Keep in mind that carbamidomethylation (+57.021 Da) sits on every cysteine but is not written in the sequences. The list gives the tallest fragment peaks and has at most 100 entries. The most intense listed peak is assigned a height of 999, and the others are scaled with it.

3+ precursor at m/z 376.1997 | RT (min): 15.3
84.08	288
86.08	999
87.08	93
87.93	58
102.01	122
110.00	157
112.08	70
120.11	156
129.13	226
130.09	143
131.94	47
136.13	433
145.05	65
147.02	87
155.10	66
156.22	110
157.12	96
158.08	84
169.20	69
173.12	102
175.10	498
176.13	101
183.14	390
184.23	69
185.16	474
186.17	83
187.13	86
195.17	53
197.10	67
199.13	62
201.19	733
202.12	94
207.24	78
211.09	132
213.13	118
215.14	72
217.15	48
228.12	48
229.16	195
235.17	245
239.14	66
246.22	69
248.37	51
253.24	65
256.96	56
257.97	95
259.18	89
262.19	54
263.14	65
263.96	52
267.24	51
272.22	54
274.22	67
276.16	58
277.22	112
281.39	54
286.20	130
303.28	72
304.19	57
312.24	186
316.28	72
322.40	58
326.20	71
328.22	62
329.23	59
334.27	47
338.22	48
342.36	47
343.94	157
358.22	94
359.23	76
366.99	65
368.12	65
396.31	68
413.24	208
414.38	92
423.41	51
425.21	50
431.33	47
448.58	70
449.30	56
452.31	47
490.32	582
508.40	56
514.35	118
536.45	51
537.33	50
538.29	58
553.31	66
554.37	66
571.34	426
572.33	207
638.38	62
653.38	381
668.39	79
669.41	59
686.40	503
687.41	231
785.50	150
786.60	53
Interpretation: LVEVDGTTHR (almost certain)
PTMs: none | Molecular formula: C47H79N15O17 | Mass error: -0.5 ppm | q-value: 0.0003 | Protein match: Uncharacterized protein (TGME49_258090, S8GBZ2) | Protein's organism: Toxoplasma gondii | Precursor neutral mass: 1125.577 Da
Ions assigned: 86.08 is imm L/I, 110.00 is imm H, 175.10 is y1, 185.16 is a2, 195.17 is b2-18, 213.13 is b2, 277.22 is y5-18^2, 286.20 is y5^2, 312.24 is y2, 343.94 is y6^2, 413.24 is y3, 514.35 is y4, 571.34 is y5, 572.33 is y5 iso1, 686.40 is y6, 687.41 is y6 iso1, 785.50 is y7, 786.60 is y7 iso1

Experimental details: Taxonomy: Toxoplasma gondii. The peptides result from digestion with trypsin. MS instrument: Orbitrap Eclipse. Fragments were measured at unit resolution, so match them within 0.5 m/z.